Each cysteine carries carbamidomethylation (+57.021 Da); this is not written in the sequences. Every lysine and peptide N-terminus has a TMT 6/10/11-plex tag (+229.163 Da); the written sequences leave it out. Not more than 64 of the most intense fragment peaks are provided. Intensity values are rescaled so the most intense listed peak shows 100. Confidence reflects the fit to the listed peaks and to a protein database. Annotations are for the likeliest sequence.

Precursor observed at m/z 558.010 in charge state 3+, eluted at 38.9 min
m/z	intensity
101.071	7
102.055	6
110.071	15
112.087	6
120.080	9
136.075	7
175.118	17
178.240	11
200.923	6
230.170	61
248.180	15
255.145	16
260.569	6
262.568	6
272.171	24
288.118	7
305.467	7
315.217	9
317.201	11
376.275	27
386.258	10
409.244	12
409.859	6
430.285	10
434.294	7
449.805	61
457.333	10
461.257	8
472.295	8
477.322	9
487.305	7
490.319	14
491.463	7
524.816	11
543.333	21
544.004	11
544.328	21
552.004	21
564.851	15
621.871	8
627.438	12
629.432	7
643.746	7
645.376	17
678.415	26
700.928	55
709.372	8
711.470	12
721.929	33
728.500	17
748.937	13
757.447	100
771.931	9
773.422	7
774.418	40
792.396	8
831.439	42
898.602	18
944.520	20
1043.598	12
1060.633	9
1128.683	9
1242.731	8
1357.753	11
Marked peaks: 175.118 (y(1)), 272.171 (y(2)), 629.432 (y(3)), 315.217 (y(3)²⁺), 728.500 (y(4)), 898.602 (y(6)), 449.805 (y(6)²⁺), 1128.683 (y(8)), 564.851 (y(8)²⁺), 1242.731 (y(9)), 621.871 (y(9)²⁺), 678.415 (y(10)²⁺), 317.201 (b(1)), 430.285 (b(2)), 544.328 (b(3)), 645.376 (b(4)), 774.418 (b(5)), 831.439 (b(6)), 944.520 (b(7)), 1043.598 (b(8)), 700.928 (b(9)²⁺), 255.145 (y(2)-NH3), 711.470 (y(4)-NH3), 552.004 (parent-H2O³⁺), 288.118 (TEG internal), 457.333 (VK internal), 627.438 (GIVK internal), 102.055 (imm(E)), 112.087 (imm(R-NH3)), 230.170 (tag ion)
Leading candidate: SLNTEGIVKPR (prob. 99%)
Modifications: only the fixed ones | Chemical formula: C68[13C]8H132N18[15N]2O21 | Bond coverage: 10 of 10 | From protein: Transglutaminase-like domain-containing protein (F13A1, A0ABI7ZQ87) | Order not shown by the fragments: none

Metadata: The sample was prepared from Felis catus. Protein cleavage by trypsin. MS used: Orbitrap Fusion Lumos.